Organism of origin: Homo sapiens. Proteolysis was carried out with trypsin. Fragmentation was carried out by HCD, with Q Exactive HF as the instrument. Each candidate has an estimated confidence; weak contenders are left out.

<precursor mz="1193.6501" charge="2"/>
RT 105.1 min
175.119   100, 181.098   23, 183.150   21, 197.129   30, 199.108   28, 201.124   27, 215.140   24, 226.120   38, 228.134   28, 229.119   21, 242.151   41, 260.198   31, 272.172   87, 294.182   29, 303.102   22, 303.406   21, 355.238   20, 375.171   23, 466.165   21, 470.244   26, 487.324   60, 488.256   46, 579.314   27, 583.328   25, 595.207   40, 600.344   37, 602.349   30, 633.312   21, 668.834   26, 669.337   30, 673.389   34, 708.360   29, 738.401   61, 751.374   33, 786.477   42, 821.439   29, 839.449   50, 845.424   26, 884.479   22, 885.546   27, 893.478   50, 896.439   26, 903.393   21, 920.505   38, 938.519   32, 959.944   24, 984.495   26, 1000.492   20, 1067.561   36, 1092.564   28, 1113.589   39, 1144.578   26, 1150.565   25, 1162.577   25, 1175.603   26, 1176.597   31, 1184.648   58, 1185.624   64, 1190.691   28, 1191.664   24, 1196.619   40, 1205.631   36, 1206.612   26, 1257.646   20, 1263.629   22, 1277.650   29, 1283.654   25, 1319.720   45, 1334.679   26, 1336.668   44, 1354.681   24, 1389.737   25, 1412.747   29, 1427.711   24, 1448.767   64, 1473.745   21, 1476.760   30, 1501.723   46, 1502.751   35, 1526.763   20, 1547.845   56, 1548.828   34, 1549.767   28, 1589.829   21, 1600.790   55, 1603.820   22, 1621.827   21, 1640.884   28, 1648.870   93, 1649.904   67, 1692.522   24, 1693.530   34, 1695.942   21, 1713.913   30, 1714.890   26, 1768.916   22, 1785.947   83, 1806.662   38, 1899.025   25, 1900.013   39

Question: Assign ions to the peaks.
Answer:
ion	m/z
y15	1648.87
y16	1785.95
y13	1448.77
b7	738.40
y4	487.32
precursor-H2O(2+)	1184.65
y14	1547.85
b15	1600.79
y16(2+)	893.48
b8	839.45
b5	488.26
b14	1501.72
y12	1319.72
b13-H2O	1336.67
y7	786.48
b11	1196.62
y20-H2O(2+)	1113.59
y17 isotope	1900.01
b9-H2O	920.51
b3-H2O	226.12
b10	1067.56
y6	673.39
b14(2+)	751.37
b9	938.52
y2	260.20
b13-H2O(2+) isotope	669.34
y5	602.35
b16	1713.91
b8-H2O	821.44
int NL	228.13
y11	1190.69
y8	885.55
int TV	201.12
b5-H2O	470.24
b13-H2O(2+)	668.83
y17	1899.03
b6-H2O	583.33
b12	1283.65
b13	1354.68
b4	375.17
y16-NH3	1768.92
y16-H2O(2+)	884.48
int VE	229.12
a14	1473.75
b12-H2O(2+)	633.31

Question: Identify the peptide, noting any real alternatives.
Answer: AATMLLHTVEESAFVLADNLLK
Estimated probability: 0.90

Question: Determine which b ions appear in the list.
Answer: b4, b5, b7, b8, b9, b10, b11, b12, b13, b14, b15 and b16.

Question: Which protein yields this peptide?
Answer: Adhesion G protein-coupled receptor L3 (ADGRL3, Q9HAR2), residues 652 to 673.

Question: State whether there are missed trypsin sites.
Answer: Zero missed sites.

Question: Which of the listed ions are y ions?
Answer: y2, y4, y5, y6, y7, y8, y11, y12, y13, y14, y15, y16 and y17.